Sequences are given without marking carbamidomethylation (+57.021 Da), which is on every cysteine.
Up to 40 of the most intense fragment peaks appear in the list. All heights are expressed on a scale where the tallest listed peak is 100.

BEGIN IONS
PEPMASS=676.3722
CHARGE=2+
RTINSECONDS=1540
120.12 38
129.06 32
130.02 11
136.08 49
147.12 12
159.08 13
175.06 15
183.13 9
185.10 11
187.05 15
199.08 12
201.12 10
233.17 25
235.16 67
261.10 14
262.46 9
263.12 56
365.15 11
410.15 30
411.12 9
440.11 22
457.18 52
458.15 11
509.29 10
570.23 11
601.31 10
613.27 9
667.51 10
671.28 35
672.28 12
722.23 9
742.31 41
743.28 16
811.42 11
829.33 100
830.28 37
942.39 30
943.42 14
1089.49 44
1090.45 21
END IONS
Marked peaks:
175.06 y1
457.18 y4
570.23 y5
671.28 y6
742.31 y7
829.33 y8
942.39 y9
1089.49 y10
263.12 b2
410.15 b3
440.11 y4-NH3
811.42 y8-H2O
235.16 a2
667.51 prec-H2O²⁺
120.12 imm. F
411.12 b3 M+1
458.15 y4 M+1
672.28 y6 M+1
743.28 y7 M+1
830.28 y8 M+1
943.42 y9 M+1
1090.45 y10 M+1
Best candidate: YVFLSATIPNAR (0.99)
PTMs: none; Elemental formula: C63H98N16O17; Matched intensity: 72%; Bond coverage: 8 of 11; Order not fixed by the main ion series: Y1-V2, P9-A11

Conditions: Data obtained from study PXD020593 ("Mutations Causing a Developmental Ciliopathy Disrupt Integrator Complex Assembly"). The study covers Drosophila melanogaster and Homo sapiens. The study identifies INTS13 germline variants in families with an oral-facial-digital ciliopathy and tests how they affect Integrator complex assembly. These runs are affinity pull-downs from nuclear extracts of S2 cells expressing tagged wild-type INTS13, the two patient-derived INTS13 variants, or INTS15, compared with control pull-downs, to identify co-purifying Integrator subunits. Sample conditions: strain: S2. Proteins were digested with trypsin. The mass spectrometer used for acquisition was Orbitrap Fusion. The fragment scans are low resolution (about ±0.5 m/z).